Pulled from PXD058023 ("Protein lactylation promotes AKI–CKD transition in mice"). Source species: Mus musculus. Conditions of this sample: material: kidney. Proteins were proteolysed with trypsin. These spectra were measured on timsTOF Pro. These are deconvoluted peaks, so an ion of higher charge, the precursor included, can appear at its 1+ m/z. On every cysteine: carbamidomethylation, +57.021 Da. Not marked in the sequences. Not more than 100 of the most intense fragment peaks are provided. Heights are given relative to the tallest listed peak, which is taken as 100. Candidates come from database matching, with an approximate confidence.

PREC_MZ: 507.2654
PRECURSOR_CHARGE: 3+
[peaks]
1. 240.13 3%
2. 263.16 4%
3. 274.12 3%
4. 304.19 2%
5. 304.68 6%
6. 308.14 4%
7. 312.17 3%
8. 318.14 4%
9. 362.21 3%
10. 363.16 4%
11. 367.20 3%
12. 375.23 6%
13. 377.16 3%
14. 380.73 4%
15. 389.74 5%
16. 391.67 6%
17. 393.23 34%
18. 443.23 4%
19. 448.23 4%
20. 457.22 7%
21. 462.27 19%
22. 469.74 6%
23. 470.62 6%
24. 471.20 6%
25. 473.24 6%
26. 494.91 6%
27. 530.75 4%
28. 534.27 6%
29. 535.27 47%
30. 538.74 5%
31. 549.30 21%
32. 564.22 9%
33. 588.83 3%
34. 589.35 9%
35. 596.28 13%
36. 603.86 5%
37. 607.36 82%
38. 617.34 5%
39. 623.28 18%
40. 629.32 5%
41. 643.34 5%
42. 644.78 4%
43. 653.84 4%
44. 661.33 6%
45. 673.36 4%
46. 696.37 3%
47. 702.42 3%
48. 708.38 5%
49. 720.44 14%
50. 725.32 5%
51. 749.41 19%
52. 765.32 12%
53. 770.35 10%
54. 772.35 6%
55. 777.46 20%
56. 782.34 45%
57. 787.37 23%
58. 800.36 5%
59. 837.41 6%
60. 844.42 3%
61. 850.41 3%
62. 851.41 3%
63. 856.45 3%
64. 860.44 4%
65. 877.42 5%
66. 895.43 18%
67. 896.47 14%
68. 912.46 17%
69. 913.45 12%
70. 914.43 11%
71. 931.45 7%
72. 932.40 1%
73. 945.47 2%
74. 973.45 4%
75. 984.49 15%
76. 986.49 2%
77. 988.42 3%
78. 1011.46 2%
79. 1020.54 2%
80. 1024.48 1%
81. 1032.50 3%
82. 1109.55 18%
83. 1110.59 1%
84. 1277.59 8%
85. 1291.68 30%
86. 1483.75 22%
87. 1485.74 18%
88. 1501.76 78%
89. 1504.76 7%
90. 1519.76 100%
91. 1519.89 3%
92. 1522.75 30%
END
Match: EVDRNEGLK[+86.0368]FAR (prob. 90%)
Modified residues: hydroxyisobutyrylation on K9
Elemental formula: C65H106N20O22
Theoretical neutral mass: 1518.7791 Da
Error: -3.1 ppm
Cleavages seen: 7 of 11
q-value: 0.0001
Taxon: Mus musculus
Order taken from the database: E1-V2, N5-E6, F10-R12
Fragment assignments: 393.23 is y3; 607.36 is y4; 304.19 is y4++; 720.44 is y5; 777.46 is y6; 1020.54 is y8; 588.83 is y9++; 1291.68 is y10; 800.36 is b7; 913.45 is b8; 457.22 is b8++; 589.35 is y4-H2O; 596.28 is b5-H2O; 725.32 is b6-H2O; 363.16 is b6-H2O++; 782.34 is b7-H2O; 391.67 is b7-H2O++; 895.43 is b8-H2O; 1109.55 is b9-H2O